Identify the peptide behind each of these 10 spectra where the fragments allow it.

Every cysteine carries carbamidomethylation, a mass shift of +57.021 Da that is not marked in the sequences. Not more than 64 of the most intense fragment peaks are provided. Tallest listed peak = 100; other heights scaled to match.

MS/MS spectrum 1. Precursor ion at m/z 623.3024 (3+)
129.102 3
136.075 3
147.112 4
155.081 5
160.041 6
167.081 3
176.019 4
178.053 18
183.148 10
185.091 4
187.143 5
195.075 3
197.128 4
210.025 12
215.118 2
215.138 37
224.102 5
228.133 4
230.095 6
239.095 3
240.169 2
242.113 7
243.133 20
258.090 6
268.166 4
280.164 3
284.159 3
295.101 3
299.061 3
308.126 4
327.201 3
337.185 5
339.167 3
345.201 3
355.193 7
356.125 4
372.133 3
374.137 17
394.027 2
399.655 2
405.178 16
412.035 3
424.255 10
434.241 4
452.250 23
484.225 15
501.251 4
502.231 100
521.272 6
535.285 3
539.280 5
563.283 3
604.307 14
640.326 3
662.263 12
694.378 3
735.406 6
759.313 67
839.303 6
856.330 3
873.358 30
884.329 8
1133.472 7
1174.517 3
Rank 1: none found

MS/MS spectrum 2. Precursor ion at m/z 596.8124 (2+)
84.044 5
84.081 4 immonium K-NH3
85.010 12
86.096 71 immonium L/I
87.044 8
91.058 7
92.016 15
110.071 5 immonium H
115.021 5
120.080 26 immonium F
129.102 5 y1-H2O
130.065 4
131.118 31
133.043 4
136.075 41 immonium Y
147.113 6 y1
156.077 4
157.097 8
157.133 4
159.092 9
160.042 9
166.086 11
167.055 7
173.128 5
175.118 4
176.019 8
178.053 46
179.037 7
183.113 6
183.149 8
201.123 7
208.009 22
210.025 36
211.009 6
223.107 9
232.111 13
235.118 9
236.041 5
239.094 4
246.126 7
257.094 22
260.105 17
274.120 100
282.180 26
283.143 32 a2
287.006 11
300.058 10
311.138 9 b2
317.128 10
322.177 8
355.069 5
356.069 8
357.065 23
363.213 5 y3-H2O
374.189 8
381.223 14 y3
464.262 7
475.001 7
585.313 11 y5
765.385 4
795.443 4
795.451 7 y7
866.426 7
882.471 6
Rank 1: YFSPIGFPHK
Probability: 0.60

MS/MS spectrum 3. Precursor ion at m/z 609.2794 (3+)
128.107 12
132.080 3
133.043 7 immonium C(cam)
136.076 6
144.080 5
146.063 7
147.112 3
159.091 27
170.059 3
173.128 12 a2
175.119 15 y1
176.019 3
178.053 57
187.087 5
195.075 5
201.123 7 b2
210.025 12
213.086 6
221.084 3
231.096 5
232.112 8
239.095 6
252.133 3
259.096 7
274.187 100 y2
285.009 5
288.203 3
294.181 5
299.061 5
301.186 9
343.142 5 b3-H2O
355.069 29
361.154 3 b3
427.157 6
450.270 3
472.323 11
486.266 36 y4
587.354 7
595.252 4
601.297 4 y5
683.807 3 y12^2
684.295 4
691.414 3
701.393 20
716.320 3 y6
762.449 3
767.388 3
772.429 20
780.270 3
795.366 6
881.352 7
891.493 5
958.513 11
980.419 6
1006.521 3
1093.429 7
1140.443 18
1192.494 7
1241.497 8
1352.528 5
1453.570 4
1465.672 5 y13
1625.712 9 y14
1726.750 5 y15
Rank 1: VTCVVVDVSEDDPDVR and a sodium ion in place of a proton (+21.982 Da), position not fixed by the fragments
Probability: 0.90

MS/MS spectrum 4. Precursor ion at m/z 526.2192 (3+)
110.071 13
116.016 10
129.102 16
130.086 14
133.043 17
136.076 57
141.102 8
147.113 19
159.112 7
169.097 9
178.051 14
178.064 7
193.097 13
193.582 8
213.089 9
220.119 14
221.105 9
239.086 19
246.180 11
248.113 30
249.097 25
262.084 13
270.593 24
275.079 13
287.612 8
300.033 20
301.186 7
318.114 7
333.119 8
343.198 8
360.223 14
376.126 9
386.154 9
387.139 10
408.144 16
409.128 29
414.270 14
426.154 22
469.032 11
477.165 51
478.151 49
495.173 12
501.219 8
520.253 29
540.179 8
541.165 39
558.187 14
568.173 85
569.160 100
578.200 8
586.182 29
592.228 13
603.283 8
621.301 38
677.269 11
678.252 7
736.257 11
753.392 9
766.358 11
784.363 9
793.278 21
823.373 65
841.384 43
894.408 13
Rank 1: no peptide assigned

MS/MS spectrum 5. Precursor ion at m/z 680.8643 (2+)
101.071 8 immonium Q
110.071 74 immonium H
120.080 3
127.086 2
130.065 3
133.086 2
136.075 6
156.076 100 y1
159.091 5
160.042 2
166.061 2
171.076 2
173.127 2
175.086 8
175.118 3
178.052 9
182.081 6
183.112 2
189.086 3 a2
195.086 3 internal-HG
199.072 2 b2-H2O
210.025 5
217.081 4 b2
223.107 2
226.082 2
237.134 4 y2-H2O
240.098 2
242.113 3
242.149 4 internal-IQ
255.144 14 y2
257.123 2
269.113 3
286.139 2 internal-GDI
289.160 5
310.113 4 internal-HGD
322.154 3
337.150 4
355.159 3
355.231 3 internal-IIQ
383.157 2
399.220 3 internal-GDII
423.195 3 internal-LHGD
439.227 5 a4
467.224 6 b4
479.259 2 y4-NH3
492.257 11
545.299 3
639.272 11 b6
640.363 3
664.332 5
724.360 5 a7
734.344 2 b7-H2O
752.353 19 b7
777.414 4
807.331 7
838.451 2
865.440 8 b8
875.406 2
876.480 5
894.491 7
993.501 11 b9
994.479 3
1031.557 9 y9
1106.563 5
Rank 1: DTLHGDIIQLVH
Probability: 0.99

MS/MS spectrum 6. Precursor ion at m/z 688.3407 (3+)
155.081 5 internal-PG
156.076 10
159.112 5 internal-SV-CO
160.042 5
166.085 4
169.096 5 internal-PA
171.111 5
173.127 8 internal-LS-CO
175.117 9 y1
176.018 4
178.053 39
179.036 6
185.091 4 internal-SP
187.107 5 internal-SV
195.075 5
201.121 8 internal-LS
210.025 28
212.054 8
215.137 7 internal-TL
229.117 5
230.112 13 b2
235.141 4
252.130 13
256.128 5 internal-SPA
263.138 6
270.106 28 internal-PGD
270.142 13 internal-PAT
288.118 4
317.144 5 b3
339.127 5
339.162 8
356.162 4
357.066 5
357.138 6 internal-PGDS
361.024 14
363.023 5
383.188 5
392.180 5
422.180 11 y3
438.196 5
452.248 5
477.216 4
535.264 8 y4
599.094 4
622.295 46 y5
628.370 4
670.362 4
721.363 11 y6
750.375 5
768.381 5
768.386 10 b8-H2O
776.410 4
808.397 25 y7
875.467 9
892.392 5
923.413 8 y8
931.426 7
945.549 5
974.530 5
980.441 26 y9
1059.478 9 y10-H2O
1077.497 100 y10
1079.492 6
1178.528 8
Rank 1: TQSPATLSVTPGDSVSLSCR
Probability: 0.99

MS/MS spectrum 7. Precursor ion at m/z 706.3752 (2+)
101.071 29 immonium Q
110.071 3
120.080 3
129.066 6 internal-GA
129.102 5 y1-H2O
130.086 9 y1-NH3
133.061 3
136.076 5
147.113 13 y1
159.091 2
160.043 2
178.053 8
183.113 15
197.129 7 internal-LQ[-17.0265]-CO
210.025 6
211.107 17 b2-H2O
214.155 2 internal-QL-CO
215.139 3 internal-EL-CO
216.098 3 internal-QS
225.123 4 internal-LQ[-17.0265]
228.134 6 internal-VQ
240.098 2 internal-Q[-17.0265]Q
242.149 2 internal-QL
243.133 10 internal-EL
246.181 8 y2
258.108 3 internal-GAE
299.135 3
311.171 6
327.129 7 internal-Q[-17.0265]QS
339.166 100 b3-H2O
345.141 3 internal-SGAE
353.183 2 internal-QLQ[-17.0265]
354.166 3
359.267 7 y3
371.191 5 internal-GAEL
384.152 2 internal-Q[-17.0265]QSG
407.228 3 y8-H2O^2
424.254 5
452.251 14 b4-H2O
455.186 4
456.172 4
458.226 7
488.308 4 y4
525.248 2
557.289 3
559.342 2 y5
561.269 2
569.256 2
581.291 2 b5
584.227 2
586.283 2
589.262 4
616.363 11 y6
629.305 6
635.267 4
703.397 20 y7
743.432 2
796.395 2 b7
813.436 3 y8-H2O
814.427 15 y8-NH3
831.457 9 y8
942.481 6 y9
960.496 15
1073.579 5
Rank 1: EVQLQ[-17.0265]QSGAELVK
Probability: 0.75

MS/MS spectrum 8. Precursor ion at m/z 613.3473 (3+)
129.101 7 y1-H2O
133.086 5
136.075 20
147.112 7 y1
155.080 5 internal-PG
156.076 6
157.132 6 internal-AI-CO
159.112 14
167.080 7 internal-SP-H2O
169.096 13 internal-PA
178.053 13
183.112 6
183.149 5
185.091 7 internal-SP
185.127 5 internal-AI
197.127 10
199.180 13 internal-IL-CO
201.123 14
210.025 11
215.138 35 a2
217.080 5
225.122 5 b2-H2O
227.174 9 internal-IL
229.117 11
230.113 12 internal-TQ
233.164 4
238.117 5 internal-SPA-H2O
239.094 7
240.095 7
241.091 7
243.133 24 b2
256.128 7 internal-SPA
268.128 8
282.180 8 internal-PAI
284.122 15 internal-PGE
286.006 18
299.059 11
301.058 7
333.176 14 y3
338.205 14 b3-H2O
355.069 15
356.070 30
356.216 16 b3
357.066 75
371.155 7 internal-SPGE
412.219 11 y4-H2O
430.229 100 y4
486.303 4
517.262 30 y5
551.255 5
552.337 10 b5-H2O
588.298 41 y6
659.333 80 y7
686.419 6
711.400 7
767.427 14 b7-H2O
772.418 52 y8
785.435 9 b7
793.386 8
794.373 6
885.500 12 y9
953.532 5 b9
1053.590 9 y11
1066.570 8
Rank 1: EILLTQSPAIIAASPGEK
Probability: 0.99

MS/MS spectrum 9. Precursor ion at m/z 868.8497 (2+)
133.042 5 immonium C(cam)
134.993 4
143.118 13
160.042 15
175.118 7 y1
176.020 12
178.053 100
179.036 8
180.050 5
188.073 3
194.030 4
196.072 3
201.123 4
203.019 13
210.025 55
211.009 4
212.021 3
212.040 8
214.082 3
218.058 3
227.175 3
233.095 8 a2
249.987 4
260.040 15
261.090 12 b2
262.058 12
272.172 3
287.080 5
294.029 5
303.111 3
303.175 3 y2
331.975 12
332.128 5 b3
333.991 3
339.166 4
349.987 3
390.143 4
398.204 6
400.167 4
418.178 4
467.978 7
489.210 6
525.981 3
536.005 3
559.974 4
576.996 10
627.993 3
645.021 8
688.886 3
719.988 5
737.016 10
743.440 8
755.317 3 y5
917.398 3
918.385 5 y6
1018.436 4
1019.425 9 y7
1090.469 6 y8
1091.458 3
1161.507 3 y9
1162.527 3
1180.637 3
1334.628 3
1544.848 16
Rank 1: MEAEDAATYYCQ[+0.9840]QR
Probability: 0.80
Not ruled out: MEAEDAATYYCQQ[+0.9840]R [0.10]
Same sequence; the site is what is uncertain.

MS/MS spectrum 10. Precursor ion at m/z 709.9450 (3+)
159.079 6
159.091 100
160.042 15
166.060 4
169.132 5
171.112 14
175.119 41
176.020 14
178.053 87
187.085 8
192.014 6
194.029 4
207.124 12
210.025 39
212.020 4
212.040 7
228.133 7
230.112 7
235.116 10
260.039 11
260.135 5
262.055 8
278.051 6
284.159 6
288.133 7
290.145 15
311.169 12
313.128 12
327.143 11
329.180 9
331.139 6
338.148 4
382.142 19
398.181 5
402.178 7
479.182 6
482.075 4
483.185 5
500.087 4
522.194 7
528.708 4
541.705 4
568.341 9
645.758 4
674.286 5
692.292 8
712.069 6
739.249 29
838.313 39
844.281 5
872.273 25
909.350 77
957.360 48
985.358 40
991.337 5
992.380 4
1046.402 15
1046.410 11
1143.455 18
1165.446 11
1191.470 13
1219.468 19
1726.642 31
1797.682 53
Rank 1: no confident match

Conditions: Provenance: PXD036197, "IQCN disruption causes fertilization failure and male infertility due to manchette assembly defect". Origin (species): Mus musculus. The study examines how loss of the IQ-motif protein IQCN causes sperm head defects and fertilization failure. Calmodulin was immunoprecipitated from testes of wild-type and Iqcn knockout mice (two per group) and co-precipitated proteins were quantified label-free by LC-MS to find calmodulin-binding proteins altered by IQCN loss. Protease for the digest: trypsin. Acquisition instrument: Q Exactive HF. The peak lists were processed by MaxQuant, which moves fragments of known charge to their 1+ m/z.